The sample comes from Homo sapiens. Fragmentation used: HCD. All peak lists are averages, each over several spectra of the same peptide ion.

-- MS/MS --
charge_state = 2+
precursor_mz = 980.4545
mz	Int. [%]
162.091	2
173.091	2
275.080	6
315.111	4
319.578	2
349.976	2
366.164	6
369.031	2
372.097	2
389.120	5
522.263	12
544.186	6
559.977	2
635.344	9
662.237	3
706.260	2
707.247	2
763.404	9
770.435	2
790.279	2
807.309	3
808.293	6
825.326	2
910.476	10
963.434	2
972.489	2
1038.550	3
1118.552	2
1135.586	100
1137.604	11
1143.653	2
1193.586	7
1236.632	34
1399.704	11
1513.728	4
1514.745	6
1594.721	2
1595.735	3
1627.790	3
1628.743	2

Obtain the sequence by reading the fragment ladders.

With m/z 980.4545 and charge 2+, the precursor has a neutral mass of 1958.894 Da.

Stepping through the y ions from the C-terminus, beginning from water plus a proton (19.018):
y? 366.164: +347.146 = residues not identified by this step
y? 522.263: +156.099 = R
y? 635.344: +113.081 = L/I
y? 763.404: +128.060 = Q
y? 910.476: +147.072 = F
y? 1038.550: +128.074 = Q
y? 1135.586: +97.036 = P
y? 1236.632: +101.046 = T
y? 1399.704: +163.072 = Y
y? 1513.728: +114.024 = N
y? 1627.790: +114.062 = N
Intact peptide (MH+) less the final y ion: 332.11 = residues not identified by this step

From the N-terminus, the b series, with one proton (1.007) as its origin:
b2 173.091: +172.084 = a gap that could be A + T
b? 825.326: +652.235 = residues not identified by this step

From b 173.091, y 1627.790 and the neutral mass: 160.03 = a gap that could be C + G

The steps fix <172.084><160.03>NNYTPQFQLR<347.146>, where a mass stands for residues that they leave open. Read L as L or I.

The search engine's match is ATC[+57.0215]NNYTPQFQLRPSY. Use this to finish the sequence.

The gap of 172.084 is AT, calculated 172.085.
The gap of 160.03 is C[+57.0215], calculated 160.031.
The gap of 347.146 is PSY, calculated 347.148.
Its calculated mass is 1958.894 Da, and the precursor gives 1958.894.

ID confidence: 99%
Interpreted peaks:
mz,ion
173.091,b2
275.080,internal C[+57.0215]N
315.111,b3-H2O
366.164,y3
389.120,internal C[+57.0215]NN
522.263,y4
544.186,b5-NH3
635.344,y5
706.260,b6-H2O
707.247,b6-NH3
763.404,y6
770.435,internal PQFQLR
807.309,b7-H2O
808.293,b7-NH3
825.326,b7
910.476,y7
1038.550,y8
1118.552,y9-NH3
1135.586,y9
1236.632,y10
1399.704,y11
1513.728,y12
1514.745,y12 isotope
1594.721,b13
1595.735,b13 isotope
1627.790,y13